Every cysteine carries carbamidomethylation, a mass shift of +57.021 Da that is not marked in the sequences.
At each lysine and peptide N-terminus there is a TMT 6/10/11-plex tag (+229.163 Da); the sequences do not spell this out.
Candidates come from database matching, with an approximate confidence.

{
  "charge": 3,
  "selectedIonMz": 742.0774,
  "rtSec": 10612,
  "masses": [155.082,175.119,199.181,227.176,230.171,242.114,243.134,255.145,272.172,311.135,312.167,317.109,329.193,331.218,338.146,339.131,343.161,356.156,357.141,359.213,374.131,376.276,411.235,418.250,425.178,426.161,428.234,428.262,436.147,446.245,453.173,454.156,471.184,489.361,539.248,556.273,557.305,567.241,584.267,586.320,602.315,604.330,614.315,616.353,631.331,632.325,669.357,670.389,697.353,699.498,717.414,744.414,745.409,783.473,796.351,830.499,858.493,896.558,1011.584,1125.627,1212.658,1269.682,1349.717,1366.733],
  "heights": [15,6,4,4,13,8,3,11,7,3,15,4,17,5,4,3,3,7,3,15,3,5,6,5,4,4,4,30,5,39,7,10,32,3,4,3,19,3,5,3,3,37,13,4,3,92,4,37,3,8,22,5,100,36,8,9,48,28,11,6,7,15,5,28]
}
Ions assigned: y1 +R = 175.119; y2 +P = 272.172; y3 +G = 329.193; y4 +V = 428.262; y5 +E = 557.305; y6 +L = 670.389; y7 +L = 783.473; y8 +L = 896.558; y9 +D = 1011.584; y10 +N = 1125.627; y11 +S = 1212.658; y12 +G = 1269.682; y13 +P = 1366.733; b1 +E = 359.213; b2 +S = 446.245; b3 +W = 632.325; b4 +L = 745.409; b5 +L = 858.493; y2-NH3 = 255.145; y3-NH3 = 312.167; y4-NH3 = 411.235; y13-NH3 = 1349.717; b2-H2O = 428.234; b3-H2O = 614.315; a1 = 331.218; a2 = 418.250; a3 = 604.330; a4 = 717.414; a5 = 830.499; PG internal = 155.082; LL-CO internal = 199.181; LL internal = 227.176; PGS internal = 242.114; LE internal = 243.134; SND internal = 317.109; NDL internal = 343.161; PGSN internal = 356.156; GSND internal = 374.131; PGSND internal = 471.184; PGSNDL internal = 584.267; cleaved tag = 230.171
Peptide: ESWLLPGSNDLLLEVGPR (99%)
Chemical formula: C98[13C]4H163N24[15N]O30
Calculated mass: 2223.2102 Da
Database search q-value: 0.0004
Precursor neutral mass: 2223.210 Da

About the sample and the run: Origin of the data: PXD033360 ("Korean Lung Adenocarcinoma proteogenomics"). The sample derives from Homo sapiens. Sample details: material: lung tissue; clinical group: never-smoker lung adenocarcinoma without EGFR or ALK alteration; extract: tryptic peptides, high-pH reversed-phase fraction, global proteome; fraction: 22. The sample was digested using trypsin. The mass spectrometer used was Q Exactive, with HCD as the fragmentation method.